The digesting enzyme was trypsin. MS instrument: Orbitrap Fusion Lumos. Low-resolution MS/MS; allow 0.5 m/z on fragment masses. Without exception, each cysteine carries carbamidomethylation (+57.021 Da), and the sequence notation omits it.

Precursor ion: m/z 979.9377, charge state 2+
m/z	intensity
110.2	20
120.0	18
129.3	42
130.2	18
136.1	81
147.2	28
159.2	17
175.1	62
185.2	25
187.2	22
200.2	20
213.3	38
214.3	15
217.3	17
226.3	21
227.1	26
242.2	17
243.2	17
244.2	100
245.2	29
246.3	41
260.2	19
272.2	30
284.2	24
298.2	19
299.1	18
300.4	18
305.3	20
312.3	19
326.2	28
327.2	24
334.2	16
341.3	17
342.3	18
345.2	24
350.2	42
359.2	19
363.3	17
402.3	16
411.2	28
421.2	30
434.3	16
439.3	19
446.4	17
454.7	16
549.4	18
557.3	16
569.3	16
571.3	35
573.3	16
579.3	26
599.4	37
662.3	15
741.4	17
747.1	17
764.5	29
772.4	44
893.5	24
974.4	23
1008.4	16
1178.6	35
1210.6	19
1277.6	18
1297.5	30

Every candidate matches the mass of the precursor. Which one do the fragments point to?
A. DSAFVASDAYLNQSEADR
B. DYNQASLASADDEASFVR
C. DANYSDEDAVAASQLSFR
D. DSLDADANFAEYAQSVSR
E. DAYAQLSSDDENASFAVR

Option E: DAYAQLSSDDENASFAVR.

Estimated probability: 99%
Annotated peaks: 136.1 (imm. Y), 175.1 (y1+), 350.2 (b3+), 421.2 (b4+), 1297.5 (y12+), 764.5 (y7+), 579.3 (y5+), 345.2 (y3+), 893.5 (y8+), 187.2 (b2+), 1210.6 (y11+), 120.0 (imm. F), 159.2 (a2+), 1008.4 (y9+), 662.3 (b6+)